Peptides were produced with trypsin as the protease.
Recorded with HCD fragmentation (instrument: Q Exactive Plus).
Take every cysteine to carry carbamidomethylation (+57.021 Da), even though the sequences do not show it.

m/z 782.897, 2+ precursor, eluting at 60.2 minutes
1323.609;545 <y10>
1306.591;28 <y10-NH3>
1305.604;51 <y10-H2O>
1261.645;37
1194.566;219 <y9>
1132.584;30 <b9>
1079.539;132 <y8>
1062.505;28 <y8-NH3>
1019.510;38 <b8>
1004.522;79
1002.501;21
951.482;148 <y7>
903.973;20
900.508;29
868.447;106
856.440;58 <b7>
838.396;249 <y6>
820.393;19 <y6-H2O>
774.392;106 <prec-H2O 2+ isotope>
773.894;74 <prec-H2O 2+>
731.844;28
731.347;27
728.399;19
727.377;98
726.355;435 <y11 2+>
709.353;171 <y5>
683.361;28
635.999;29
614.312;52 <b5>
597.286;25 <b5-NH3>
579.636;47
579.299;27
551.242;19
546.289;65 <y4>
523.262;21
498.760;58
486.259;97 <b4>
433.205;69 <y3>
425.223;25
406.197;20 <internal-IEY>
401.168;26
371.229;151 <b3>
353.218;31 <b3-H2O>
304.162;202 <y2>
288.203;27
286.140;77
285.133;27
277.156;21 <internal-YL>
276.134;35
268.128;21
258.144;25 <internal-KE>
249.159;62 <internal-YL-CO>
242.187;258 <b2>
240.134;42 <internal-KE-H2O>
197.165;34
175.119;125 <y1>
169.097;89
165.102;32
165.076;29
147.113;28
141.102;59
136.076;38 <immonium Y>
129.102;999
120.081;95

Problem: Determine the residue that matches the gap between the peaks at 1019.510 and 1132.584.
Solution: gap=113.074; residue=leucine or isoleucine (L/I); residue mass=113.084

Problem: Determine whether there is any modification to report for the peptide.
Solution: No modification to report.

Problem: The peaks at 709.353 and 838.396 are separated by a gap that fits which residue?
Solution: They sit 129.043 apart, and that matches glutamate (E) (residue mass 129.043).

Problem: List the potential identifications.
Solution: IKEDQIEYLEER - very high

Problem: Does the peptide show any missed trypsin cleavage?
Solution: Total missed: 1 (after K2).

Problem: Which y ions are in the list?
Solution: y1, y2, y3, y4, y5, y6, y7, y8, y9, y10 and y11.